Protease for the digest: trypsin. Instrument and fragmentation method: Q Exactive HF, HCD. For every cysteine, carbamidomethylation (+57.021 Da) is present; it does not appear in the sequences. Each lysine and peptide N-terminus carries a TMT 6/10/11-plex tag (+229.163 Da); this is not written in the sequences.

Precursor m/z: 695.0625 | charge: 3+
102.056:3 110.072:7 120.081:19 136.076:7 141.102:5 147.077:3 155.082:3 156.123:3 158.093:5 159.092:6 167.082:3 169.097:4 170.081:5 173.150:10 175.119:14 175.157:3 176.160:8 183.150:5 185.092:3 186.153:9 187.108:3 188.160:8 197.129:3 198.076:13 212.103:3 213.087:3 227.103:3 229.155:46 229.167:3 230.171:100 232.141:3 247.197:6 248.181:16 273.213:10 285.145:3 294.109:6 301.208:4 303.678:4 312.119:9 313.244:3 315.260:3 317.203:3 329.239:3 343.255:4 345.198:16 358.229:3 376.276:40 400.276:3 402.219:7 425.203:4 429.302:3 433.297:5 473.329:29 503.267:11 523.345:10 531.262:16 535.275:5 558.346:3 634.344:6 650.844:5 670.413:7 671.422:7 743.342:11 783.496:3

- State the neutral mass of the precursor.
  Subtract 1.00728 from the m/z and multiply the result by 3: 2082.166 Da.

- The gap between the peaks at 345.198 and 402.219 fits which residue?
  That is a gap of 57.021, so it matches glycine (G) (residue mass 57.021).

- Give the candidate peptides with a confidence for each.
  DGEPDKAELFFK (confidence 99%)

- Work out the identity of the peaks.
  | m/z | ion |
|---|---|
| 230.171 | intact tag |
| 376.276 | y1 |
| 120.081 | F immonium |
| 345.198 | b1 |
| 531.262 | b3 |
| 503.267 | a3 |
| 743.342 | b5 |
| 523.345 | y2 |
| 402.219 | b2 |
| 670.413 | y3 |
| 650.844 | b8 2+ |
| 783.496 | y4 |
| 558.346 | internal KAE |
| 317.203 | a1 |
| 102.056 | E immonium |

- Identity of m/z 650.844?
  The peak at m/z 650.844 comes from b8 2+, that is, the first 8 residues (DGEPDKAE), charge 2+.